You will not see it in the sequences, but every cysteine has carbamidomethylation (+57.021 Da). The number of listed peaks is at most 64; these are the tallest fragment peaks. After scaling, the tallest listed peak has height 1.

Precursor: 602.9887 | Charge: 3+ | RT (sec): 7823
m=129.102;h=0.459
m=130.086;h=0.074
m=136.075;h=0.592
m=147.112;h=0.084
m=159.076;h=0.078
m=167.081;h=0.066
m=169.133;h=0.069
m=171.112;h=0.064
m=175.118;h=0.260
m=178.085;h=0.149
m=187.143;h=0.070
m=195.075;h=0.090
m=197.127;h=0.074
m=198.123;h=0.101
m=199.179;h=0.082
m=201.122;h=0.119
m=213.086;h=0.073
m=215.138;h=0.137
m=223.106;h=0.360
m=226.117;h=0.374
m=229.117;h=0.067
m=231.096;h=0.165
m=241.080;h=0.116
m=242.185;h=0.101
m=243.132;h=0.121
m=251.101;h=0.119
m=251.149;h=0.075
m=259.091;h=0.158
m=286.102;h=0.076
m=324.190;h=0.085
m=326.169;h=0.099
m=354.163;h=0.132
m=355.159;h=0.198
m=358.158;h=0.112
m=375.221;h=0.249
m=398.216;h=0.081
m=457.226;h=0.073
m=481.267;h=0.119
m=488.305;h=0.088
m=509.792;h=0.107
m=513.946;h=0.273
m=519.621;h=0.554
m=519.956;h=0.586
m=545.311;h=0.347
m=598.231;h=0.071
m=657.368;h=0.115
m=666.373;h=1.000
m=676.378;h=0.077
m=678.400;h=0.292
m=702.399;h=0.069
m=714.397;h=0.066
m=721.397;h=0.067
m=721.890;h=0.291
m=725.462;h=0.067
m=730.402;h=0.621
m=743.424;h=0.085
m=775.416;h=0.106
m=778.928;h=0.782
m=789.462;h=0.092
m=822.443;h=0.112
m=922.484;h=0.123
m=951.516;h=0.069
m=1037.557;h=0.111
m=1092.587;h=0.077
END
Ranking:
1. YSPQEIAMATVTALRR	very likely, 90%
PTMs: none | Molecular formula: C78H131N23O24S | Theoretical neutral mass: 1805.9458 Da | Mass error: -0.8 ppm | Explained intensity: 59% | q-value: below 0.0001 | Protein: Fructose-bisphosphate aldolase (ALDOA, A0A671VEZ0) | Location: 244-259 | Measured neutral mass: 1805.944 Da | Stretches of unproven order: E5-I6, M8-R15
Fragment matches:
136.075	imm Y
175.118	y1+
198.123	internal-PQ-CO
201.122	internal-TV
215.138	internal-EI-CO
223.106	a2+
226.117	internal-PQ
243.132	internal-EI
251.101	b2+
355.159	internal-PQE
509.792	y9++
519.621	y14+++
519.956	y14+++ iso1
545.311	y10++
657.368	y12-H2O++
666.373	y12++
721.397	y13-H2O++
721.890	y13-NH3++
730.402	y13++
778.928	y14++
822.443	y15++

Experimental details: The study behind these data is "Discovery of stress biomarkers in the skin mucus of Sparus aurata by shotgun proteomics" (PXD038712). The material is from Sparus aurata. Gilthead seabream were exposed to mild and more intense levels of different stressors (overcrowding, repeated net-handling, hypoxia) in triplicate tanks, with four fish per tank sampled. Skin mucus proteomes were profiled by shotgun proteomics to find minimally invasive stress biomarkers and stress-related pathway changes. Sample conditions: material: skin mucus; treatment: hypoxia. Protease: trypsin. Acquisition was done on Q Exactive.